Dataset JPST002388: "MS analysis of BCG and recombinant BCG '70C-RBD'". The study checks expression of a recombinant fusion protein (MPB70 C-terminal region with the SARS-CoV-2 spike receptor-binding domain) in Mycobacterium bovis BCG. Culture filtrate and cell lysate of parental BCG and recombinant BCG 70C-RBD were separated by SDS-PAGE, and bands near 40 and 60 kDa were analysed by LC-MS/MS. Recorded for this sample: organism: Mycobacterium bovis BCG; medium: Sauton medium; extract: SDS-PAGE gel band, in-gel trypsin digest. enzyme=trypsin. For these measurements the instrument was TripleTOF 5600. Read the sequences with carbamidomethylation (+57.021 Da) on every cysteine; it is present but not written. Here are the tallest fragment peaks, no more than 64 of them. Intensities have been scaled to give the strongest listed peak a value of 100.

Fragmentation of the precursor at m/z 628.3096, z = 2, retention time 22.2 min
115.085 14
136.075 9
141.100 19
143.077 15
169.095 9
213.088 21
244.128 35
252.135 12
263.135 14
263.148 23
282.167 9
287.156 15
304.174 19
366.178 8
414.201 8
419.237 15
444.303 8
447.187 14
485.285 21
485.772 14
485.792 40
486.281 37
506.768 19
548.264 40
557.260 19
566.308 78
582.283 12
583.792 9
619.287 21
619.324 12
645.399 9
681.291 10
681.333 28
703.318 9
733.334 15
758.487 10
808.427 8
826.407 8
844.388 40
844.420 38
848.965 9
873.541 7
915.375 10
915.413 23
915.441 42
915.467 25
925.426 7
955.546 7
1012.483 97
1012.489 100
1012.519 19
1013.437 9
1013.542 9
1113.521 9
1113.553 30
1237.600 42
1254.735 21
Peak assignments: a2 at 115.085, immonium Y at 136.075, int PA-CO at 141.100, b2 at 143.077, int PA at 169.095, b3 at 244.128, y2 at 263.135, int FR at 304.174, y6-NH3++ at 414.201, y3 at 419.237, int PAYD at 447.187, y9-H2O++ at 548.264, y9++ at 557.260, y4 at 566.308, y10-H2O++ at 583.792, p-H2O++ at 619.287, y5 at 681.333, y6-H2O at 826.407, y6 at 844.388, y7 at 915.441, y8 at 1012.489, y9 at 1113.521
Putative peptide: AATPAYDFRPF [high, 99%]
PTMs: none
Calculated mass: 1254.6033 Da
Error: +1.1 ppm
Explained intensity: 46%
Cleavages seen: 8 of 10
Observed mass: 1254.605 Da
Specificity: one end was not made by the enzyme
Order taken from the database: P10-F11